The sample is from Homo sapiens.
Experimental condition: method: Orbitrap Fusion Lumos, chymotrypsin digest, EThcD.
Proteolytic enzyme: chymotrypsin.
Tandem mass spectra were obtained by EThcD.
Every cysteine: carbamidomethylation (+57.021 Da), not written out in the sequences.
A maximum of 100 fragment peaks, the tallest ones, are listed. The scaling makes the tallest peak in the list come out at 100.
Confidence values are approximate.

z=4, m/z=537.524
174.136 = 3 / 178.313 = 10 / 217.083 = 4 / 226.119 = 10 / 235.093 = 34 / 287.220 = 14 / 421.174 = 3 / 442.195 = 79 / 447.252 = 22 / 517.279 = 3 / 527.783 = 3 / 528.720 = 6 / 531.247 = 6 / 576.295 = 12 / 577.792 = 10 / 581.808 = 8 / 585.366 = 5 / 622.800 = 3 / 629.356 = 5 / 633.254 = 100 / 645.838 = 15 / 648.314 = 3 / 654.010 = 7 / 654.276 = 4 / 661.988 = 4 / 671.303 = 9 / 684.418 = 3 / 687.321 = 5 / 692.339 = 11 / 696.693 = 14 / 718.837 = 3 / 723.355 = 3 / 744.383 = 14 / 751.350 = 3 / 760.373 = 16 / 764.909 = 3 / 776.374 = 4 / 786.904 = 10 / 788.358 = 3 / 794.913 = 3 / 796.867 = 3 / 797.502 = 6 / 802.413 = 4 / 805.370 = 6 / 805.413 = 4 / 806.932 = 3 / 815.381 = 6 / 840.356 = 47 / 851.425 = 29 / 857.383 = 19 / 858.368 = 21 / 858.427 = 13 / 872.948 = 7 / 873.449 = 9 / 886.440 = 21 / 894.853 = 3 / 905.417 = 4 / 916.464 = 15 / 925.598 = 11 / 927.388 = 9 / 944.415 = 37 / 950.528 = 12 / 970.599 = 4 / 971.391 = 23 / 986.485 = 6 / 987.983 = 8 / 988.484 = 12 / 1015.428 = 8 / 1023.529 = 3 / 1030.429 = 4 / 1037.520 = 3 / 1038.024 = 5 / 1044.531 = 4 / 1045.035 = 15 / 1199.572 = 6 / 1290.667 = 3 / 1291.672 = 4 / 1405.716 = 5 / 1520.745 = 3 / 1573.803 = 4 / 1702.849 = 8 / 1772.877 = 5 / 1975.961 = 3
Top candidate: RLCEKVFDPQNDKPSKW (0.99)
PTMs: only the fixed ones | Elemental formula: C95H147N27O28S | Calculated mass: 2146.0630 Da | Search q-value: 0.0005 | Order not shown by the fragments: K5-F7, D8-P9
What each peak is:
517.279: y4
794.913: y13^2+
629.356: z5
744.383: z6
858.427: z7
986.485: z8
786.904: z13^2+
851.425: z14^2+
987.983: z16^2+
174.136: c1
287.220: c2
447.252: c3
576.295: c4
950.528: c7
581.808: c9^2+
1290.667: c10
645.838: c10^2+
760.373: c12^2+
872.948: c14^2+
916.464: c15^2+
654.010: c16^3+
1199.572: z10+1
1573.803: z13+1
1702.849: z14+1
1975.961: z16+1
873.449: c14^2+ iso1
988.484: z16^2+ iso1
1291.672: c10 iso1